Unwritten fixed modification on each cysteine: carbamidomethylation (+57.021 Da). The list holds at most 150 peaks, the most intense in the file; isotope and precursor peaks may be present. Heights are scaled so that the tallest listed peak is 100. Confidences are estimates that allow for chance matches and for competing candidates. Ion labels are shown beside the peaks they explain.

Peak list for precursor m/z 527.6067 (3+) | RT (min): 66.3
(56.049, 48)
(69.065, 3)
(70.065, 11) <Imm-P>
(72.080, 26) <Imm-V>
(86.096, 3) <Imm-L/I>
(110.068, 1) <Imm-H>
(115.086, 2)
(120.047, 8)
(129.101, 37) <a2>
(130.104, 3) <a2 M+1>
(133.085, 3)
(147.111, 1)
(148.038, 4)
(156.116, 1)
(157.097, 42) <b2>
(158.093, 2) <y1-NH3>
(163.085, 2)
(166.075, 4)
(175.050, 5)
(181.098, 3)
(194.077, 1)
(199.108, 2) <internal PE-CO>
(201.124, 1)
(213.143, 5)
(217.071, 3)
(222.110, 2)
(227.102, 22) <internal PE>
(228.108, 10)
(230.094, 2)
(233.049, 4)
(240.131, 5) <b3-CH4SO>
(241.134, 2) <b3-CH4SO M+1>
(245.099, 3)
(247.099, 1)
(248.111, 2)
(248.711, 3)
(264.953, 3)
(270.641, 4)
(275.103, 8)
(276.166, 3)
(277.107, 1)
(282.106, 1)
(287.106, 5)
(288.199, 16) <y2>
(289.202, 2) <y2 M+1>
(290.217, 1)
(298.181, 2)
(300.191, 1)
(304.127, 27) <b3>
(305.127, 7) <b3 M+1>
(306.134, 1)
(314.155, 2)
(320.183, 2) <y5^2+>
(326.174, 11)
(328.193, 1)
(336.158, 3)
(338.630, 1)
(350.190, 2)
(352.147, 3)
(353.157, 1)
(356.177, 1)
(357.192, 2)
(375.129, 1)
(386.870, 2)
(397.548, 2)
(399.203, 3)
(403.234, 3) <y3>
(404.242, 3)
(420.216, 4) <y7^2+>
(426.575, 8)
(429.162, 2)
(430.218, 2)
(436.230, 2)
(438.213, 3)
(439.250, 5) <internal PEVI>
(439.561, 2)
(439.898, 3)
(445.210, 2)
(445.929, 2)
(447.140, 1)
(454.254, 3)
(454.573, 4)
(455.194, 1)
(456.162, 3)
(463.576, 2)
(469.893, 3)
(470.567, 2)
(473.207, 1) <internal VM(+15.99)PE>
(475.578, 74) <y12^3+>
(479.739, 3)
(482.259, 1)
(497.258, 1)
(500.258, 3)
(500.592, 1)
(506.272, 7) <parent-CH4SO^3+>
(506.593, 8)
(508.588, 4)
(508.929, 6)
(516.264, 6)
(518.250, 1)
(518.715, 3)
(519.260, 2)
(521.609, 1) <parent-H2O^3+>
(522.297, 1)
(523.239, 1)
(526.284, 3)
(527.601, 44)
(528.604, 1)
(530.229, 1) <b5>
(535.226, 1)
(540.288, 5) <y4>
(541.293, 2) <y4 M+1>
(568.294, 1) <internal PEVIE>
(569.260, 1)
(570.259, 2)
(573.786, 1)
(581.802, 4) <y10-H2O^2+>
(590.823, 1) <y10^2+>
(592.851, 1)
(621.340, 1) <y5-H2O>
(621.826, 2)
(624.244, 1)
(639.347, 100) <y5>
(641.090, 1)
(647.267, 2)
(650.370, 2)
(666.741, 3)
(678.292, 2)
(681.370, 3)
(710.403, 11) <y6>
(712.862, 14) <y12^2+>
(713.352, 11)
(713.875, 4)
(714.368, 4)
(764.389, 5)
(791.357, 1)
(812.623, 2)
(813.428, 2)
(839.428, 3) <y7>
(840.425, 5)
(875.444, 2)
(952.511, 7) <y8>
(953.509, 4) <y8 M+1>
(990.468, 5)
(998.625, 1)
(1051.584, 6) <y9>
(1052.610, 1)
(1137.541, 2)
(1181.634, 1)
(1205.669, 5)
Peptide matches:
  GVM(+15.99)PEVIEAVHDLR (99%)
Mods: oxidation on M3; Chemical formula: C68H113N19O22S; Monoisotopic mass: 1579.8028 Da; Precursor mass error: -2.9 ppm; Bonds covered: 11 of 13; Protein match: A-type ATP synthase subunit I (atpI, I3R1C6); Taxon: Haloferax mediterranei; Measured neutral mass: 1579.798 Da

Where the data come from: Sample origin: Haloferax mediterranei ATCC 33500. The proteins underwent trypsin digestion. The technique used to fragment the peptides was CID.